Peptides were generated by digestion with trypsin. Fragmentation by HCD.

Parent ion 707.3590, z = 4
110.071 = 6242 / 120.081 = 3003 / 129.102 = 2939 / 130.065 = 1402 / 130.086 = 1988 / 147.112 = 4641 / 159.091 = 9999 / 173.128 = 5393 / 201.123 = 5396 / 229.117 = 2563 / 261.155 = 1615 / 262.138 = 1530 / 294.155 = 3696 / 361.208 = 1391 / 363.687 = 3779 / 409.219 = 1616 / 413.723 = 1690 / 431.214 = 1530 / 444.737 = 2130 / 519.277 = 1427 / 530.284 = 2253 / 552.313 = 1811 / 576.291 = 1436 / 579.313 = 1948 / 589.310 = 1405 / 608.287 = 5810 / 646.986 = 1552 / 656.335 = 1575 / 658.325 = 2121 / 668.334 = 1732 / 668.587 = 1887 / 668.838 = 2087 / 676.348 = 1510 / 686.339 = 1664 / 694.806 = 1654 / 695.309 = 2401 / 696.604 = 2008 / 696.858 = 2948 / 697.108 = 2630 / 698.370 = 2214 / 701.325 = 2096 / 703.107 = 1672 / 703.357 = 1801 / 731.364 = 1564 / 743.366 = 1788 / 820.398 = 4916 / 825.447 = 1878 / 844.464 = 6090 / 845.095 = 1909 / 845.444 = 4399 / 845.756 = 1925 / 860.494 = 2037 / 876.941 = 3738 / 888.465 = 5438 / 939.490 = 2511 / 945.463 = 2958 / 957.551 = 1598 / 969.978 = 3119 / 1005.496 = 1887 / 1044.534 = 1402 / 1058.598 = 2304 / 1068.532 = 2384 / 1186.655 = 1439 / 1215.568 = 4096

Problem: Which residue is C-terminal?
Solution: Residue: lysine (K).

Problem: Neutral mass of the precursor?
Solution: Neutral mass: 2825.407 Da; formula: (m/z − 1.00728) × 4.

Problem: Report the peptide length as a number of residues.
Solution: It has 25 residues.

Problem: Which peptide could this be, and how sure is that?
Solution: [Carbamyl]-LHHVSSLAWLDEHTLVTTSHDASVK (99%)

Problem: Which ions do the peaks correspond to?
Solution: 110.071 (immonium H), 129.102 (a(1)), 130.086 (y(1)-NH3), 147.112 (y(1)), 159.091 (immonium W), 173.128 (int(SL-CO)), 201.123 (int(SL)), 229.117 (int(LD)), 294.155 (b(2)), 409.219 (b(7)++), 431.214 (b(3)), 444.737 (b(8)++), 519.277 (y(5)), 530.284 (b(4)), 579.313 (y(11)++), 646.986 (y(17)+++), 656.335 (y(6)), 668.334 (y(24)++++), 668.587 (y(24)++++ isotope), 668.838 (y(24)++++ 2nd isotope), 686.339 (b(6)-H2O), 698.370 (y(13)++), 703.107 (precursor-NH3++++), 703.357 (precursor-NH3++++ isotope), 743.366 (y(7)), 820.398 (y(15)++), 845.095 (y(23)+++), 876.941 (y(16)++), 888.465 (b(8)), 945.463 (y(9)), 969.978 (y(17)++), 1005.496 (y(18)++), 1044.534 (y(10))